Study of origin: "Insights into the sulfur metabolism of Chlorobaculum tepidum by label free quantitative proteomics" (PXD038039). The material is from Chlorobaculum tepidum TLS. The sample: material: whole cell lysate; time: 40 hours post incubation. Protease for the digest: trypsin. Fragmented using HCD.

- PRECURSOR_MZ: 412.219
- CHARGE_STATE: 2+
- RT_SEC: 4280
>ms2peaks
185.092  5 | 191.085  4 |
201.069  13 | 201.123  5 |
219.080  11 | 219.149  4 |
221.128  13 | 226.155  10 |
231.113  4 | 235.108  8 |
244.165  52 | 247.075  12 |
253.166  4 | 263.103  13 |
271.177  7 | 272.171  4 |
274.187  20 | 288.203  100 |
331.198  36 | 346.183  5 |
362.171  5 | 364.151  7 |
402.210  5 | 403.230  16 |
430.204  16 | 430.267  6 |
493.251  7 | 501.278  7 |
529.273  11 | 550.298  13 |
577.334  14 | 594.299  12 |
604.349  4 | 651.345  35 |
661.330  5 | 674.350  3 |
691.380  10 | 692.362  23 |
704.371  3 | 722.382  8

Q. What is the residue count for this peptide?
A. Length: 7 residues.

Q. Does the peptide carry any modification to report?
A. None.

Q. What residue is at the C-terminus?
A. Arginine (R)

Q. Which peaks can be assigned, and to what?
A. y_2 at 288.20, y_3 at 403.23, y_4 at 550.30, y_5 at 651.35, y_6 at 722.38, y_2-NH3 at 271.18, y_6-H2O at 704.37, internal TFD at 364.15

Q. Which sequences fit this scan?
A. TATFDIR [almost certain, 99%]
Apparently also in the isolation window: MDFVSPK (2+, m/z 412.20): y_2 at 244.17, b_2 at 247.08, y_3 at 331.20, y_4 at 430.27, y_5 at 577.33, y_6 at 692.36